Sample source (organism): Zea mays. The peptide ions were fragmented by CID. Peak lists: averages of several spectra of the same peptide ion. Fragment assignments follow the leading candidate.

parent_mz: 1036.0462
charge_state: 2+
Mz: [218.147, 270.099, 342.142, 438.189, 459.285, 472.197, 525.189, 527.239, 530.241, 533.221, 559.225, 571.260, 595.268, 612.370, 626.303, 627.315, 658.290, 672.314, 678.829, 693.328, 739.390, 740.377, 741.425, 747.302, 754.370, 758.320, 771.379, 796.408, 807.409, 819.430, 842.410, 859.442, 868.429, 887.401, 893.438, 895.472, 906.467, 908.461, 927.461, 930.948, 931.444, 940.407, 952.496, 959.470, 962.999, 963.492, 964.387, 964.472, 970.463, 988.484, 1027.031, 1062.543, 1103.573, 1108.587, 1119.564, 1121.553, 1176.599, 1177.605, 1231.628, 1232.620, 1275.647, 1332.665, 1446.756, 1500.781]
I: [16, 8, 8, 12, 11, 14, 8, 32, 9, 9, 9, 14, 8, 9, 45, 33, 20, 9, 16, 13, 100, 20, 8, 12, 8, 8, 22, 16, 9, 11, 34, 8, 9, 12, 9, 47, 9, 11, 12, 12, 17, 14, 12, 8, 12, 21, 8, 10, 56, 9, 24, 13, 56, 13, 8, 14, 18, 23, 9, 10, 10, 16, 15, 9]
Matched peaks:
218.15 → y2
270.10 → b3
438.19 → b5-H2O
459.29 → y4
527.24 → b6
626.30 → b7
627.32 → b7 M+1
739.39 → b8
796.41 → b9
819.43 → y7
895.47 → b10
906.47 → y8
952.50 → b11
963.49 → y9
1027.03 → parent-H2O++
1062.54 → y10
1108.59 → b13
1119.56 → y11
1176.60 → y12
1177.61 → y12 M+1
1275.65 → y13
1332.67 → y14
Peptide matches:
1. PGDSVAVIGVGGVGSSC[+57.0215]LQIAK, 0.99
PTMs: carbamidomethylation on C17
Molecular formula: C88H151N25O30S
Explained intensity: 46%
Bonds covered: 13 of 21